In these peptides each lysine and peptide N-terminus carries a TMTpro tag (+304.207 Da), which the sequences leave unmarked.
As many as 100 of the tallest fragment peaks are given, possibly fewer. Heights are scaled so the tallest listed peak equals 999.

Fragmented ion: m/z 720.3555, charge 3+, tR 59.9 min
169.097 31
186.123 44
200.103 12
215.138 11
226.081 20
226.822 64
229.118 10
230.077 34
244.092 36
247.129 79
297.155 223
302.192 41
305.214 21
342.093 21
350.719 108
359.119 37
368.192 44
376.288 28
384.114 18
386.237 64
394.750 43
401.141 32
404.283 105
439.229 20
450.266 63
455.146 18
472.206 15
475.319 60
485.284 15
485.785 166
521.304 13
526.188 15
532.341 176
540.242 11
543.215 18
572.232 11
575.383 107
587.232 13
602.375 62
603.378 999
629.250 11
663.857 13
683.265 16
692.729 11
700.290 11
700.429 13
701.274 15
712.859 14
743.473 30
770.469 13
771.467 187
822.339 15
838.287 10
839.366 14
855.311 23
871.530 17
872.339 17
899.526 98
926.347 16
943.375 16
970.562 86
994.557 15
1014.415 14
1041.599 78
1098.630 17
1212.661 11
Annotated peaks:
  169.097 int AP
  200.103 int AQ
  226.081 int NE-H2O
  229.118 y2-H2O
  230.077 int ND
  244.092 int NE
  247.129 y2
  297.155 int PAQ
  305.214 intact tag
  359.119 int DNE
  368.192 int APAQ
  376.288 a1
  401.141 int GNND
  404.283 b1
  439.229 int PAQAA
  472.206 y4-H2O
  475.319 b2
  532.341 b3
  575.383 a4
  587.232 y5-H2O
  603.378 b4
  700.429 b5
  743.473 a6
  771.467 b6
  871.530 a7
  899.526 b7
  970.562 b8
  1041.599 b9
  1098.630 b10
  1212.661 b11
Candidates:
  VAGAPAQAAGNNDLDNELD | almost certain, 99%
Precursor mass error: -0.8 ppm; Precursor neutral mass: 2158.045 Da

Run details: The digestion used trypsin. These spectra were measured on Orbitrap Fusion Lumos.